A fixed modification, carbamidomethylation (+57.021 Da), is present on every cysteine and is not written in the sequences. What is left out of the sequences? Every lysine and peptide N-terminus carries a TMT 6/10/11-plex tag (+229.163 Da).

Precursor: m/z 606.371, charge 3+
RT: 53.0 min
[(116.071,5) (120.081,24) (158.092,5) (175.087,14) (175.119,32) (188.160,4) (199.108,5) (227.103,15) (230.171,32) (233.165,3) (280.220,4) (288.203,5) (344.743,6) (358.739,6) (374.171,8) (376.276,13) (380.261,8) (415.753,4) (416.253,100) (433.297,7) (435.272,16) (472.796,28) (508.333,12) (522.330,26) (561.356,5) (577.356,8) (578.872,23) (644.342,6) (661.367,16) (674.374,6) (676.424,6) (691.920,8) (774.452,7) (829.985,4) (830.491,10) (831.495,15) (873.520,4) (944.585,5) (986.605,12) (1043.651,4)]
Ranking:
1. KEDLVLPEFLR [99%]
Mods: only the fixed ones; Matched intensity: 77%; Bonds covered: 8 of 10
Annotation: y1 at 175.119, y2 at 288.203, y3 at 435.272, y5 at 661.367, y6 at 774.452, y7 at 873.520, y8 at 986.605, b2++ at 358.739, b3 at 831.495, b3++ at 416.253, b4 at 944.585, b4++ at 472.796, b5 at 1043.651, b5++ at 522.330, b6++ at 578.872, b8++ at 691.920, y1-NH3 at 158.092, y5-NH3 at 644.342, int. PE-CO at 199.108, int. PE at 227.103, int. PEF at 374.171, immonium F at 120.081, cleaved tag at 230.171

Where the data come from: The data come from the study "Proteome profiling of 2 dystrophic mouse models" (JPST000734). In terms of species, the sample is from Mus musculus. Sample conditions: strain: C57BL/6 background; material: tibialis anterior muscle; health: mixed: healthy and Duchenne muscular dystrophy models; time: 16 weeks of age; multiplexed genotypes: wild type, mdx, mdx52 (3 mice each); fraction: IEF fraction 57. Proteolytic enzyme: trypsin. The measurements used Q Exactive as the mass spectrometer and HCD for fragmentation.